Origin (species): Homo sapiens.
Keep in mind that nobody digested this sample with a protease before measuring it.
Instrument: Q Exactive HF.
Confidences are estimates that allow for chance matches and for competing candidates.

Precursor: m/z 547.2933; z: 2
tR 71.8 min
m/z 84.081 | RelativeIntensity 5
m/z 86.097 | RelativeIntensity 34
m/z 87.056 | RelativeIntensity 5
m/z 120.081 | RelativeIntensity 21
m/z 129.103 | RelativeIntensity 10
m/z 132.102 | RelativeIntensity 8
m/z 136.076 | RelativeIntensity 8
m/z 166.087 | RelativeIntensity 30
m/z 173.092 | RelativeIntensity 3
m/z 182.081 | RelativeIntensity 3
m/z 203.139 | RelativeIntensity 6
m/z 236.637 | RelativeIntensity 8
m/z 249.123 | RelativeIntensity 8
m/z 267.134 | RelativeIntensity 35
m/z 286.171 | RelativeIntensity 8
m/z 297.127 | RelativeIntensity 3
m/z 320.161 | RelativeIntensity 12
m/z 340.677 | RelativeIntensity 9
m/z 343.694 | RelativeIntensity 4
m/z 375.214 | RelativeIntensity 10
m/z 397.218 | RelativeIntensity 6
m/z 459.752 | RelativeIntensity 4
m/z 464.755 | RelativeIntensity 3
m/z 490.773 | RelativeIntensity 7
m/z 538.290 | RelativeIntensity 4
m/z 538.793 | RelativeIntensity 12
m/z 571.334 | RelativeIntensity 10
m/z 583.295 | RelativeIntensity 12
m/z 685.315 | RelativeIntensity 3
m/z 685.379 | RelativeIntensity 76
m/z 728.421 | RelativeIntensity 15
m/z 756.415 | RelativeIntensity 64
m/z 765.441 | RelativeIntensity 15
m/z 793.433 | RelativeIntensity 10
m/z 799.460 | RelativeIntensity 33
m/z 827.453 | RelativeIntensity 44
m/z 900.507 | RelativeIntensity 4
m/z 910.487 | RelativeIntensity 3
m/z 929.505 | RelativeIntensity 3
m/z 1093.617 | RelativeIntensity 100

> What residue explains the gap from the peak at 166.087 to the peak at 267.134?
For a gap of 101.047, the match is threonine (T), with residue mass 101.048.

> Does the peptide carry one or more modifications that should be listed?
Modifications to report: none.

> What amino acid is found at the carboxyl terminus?
Phenylalanine (F).

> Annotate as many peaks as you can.
ion	m/z
y1	166.087
y2	267.134
b3	375.214
b5	571.334
b5²⁺	286.171
b6	685.379
b7	756.415
b8	827.453
b9²⁺	464.755
y2-H2O	249.123
y3-H2O	320.161
b9-H2O	910.487
a7	728.421
a8	799.460
p-H2O²⁺	538.290
AT internal	173.092
immonium N	87.056
immonium F	120.081

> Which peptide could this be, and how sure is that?
RAFPVNAATF
Probability correct: 99%
Could also be: none in contention

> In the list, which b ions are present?
b3, b5, b6, b7, b8 and b9.

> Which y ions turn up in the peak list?
y1 and y2.